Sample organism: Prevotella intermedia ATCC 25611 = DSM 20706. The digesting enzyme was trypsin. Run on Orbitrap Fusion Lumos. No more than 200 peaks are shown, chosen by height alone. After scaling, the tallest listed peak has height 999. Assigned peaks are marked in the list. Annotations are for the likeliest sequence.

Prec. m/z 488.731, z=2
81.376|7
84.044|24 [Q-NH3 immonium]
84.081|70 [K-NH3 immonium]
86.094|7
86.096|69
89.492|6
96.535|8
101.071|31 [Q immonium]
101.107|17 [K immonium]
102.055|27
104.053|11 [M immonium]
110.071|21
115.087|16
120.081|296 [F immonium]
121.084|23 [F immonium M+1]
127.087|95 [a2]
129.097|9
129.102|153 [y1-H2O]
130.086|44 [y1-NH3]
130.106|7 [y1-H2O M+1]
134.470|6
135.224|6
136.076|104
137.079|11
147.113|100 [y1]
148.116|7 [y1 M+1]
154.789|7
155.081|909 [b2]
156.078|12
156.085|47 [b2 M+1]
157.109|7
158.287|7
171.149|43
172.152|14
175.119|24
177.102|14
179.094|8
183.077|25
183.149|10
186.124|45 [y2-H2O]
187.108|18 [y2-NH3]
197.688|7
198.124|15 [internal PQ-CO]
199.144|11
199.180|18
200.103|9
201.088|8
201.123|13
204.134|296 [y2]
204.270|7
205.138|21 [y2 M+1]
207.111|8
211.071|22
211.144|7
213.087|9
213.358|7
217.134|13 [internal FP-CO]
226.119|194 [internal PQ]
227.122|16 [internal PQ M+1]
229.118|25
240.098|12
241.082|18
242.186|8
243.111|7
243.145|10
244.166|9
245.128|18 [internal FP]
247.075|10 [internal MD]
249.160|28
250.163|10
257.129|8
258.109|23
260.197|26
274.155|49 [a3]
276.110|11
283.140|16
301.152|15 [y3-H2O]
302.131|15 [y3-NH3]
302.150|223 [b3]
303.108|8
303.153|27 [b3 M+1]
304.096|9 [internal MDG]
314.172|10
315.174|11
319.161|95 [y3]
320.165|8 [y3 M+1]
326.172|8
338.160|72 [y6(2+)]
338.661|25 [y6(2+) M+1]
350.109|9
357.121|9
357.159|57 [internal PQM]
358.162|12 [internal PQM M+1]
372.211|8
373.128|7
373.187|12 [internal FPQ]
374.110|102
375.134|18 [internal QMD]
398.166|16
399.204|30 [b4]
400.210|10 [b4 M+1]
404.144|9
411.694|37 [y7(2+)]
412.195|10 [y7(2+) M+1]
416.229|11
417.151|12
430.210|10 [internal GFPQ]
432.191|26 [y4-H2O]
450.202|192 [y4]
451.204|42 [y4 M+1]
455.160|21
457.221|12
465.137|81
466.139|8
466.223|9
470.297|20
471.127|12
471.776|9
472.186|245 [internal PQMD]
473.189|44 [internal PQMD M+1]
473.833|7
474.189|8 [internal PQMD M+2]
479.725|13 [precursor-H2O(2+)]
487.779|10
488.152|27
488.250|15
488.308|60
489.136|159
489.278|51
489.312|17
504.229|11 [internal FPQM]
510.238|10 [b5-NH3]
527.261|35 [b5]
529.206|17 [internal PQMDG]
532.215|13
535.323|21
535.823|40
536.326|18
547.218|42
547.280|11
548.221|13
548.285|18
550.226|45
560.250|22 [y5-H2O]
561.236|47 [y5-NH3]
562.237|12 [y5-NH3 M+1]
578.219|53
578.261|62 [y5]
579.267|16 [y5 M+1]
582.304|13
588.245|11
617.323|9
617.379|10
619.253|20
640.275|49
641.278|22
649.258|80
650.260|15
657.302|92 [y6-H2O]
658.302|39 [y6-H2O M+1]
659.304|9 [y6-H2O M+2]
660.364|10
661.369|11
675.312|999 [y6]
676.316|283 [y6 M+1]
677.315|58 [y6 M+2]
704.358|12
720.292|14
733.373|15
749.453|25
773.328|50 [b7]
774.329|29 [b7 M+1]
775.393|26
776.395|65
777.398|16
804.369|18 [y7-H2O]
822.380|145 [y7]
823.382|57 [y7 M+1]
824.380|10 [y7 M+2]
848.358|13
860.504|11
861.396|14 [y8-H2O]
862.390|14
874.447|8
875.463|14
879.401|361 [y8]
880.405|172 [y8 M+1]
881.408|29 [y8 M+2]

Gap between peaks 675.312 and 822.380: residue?
Between the peaks lies a gap of 147.068, matching phenylalanine (F), for which the residue mass is 147.068.

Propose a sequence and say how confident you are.
PGFPQMDGK
Estimated confidence: 99%
Runners-up: none found

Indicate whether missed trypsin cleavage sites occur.
There are none.

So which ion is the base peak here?
m/z 675.312 = y6; the last 6 residues (PQMDGK), charge 1+.

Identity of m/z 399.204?
m/z 399.204 is labelled b4, which refers to the first 4 residues (PGFP), charge 1+.